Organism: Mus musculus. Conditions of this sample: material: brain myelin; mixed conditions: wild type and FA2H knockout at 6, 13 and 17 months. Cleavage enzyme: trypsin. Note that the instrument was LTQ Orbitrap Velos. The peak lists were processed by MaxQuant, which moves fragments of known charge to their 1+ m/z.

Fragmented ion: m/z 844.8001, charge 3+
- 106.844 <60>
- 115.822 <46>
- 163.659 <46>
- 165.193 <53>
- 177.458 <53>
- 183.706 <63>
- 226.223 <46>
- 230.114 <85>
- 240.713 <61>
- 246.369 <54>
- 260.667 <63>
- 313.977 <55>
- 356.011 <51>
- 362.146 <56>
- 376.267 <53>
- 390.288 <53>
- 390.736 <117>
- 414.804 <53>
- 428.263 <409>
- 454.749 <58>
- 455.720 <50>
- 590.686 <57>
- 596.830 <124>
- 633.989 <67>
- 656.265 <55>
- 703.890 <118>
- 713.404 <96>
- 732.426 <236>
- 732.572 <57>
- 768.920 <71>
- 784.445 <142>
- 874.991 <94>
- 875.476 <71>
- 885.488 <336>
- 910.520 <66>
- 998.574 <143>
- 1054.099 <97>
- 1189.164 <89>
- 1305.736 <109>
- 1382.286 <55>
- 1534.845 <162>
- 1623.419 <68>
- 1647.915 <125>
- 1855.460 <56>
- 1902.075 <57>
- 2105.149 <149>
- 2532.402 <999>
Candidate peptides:
1) (tmt)-K(tmt)AC(pam)GDSTLTQITAGLDPVGR	90%
PTMs: a TMT 6/10/11-plex tag on the N-terminus, a TMT 6/10/11-plex tag on K1 and propionamide on C3
Chemical formula: C102[13C]8H188N28[15N]2O35S
Bond coverage: 8 of 19
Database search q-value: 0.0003
Protein: Guanine nucleotide-binding protein G(I)/G(S)/G(T) subunit beta-2 (Gnb2, P62880)
Position in protein: 23-42
Protein's organism: Mus musculus
Precursor neutral mass: 2531.378 Da
Assignments:
ion	m/z
y4	428.263
y7	713.404
y8	784.445
y9	885.488
y10	998.574
b7(2+)	596.830
b8	1305.736
b9(2+)	703.890
b10	1534.845
b11	1647.915
b12(2+)	874.991
b13(2+)	910.520
b16	2105.149
prec	2532.402
internal-TAG	230.114